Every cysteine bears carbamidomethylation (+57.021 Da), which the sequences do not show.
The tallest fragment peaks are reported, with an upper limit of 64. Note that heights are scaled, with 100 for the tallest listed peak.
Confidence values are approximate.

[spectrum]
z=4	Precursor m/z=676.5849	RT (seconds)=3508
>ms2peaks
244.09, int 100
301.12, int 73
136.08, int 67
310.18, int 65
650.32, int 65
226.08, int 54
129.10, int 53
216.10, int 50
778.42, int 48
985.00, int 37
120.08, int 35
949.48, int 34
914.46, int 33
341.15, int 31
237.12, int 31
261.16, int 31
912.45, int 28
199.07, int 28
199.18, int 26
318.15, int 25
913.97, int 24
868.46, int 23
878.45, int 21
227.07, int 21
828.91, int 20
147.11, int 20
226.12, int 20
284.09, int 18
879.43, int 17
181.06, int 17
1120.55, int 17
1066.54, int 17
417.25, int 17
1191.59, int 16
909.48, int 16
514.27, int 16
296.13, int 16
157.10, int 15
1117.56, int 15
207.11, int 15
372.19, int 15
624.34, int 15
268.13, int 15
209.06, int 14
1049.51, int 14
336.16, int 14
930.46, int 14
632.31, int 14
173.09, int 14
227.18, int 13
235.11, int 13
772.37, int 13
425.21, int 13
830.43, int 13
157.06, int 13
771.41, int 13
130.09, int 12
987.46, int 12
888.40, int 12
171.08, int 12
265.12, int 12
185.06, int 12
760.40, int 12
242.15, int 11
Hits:
- NEGVATYAAAVLFRMSEDKPQDYK (confidence 0.99)
PTMs: none; Formula: C119H183N31O39S; Precursor mass error: +3.5 ppm; Intensity explained: 71%; Protein: Catenin beta-1 (CTNNB1, P35222); Location: 648-671; Neutral mass: 2702.310 Da
Matched peaks:
| m/z | ion |
|---|---|
| 120.08 | immonium F |
| 129.10 | y1-H2O |
| 130.09 | y1-NH3 |
| 136.08 | immonium Y |
| 147.11 | y1 |
| 157.10 | internal-GV |
| 173.09 | internal-AT |
| 207.11 | internal-YA-CO |
| 216.10 | a2 |
| 226.08 | b2-H2O |
| 226.12 | internal-PQ |
| 227.07 | b2-NH3 |
| 235.11 | internal-YA |
| 237.12 | internal-TY-CO |
| 242.15 | internal-AAV |
| 244.09 | b2 |
| 265.12 | internal-TY |
| 268.13 | y4-H2O(2+) |
| 284.09 | b3-NH3 |
| 301.12 | b3 |
| 310.18 | y2 |
| 318.15 | internal-ATY-H2O |
| 336.16 | internal-ATY |
| 341.15 | internal-PQD |
| 425.21 | y3 |
| 632.31 | y5-H2O |
| 650.32 | y5 |
| 760.40 | y6-H2O |
| 772.37 | y12(2+) |
| 778.42 | y6 |
| 828.91 | y13(2+) |
| 878.45 | y14(2+) |
| 913.97 | y15(2+) |
| 914.46 | y15(2+) M+1 |
| 949.48 | y16(2+) |
| 985.00 | y17(2+) |
| 1066.54 | y18(2+) |

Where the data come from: Species: Homo sapiens. Proteins were proteolysed with trypsin. Fragmentation technique: HCD.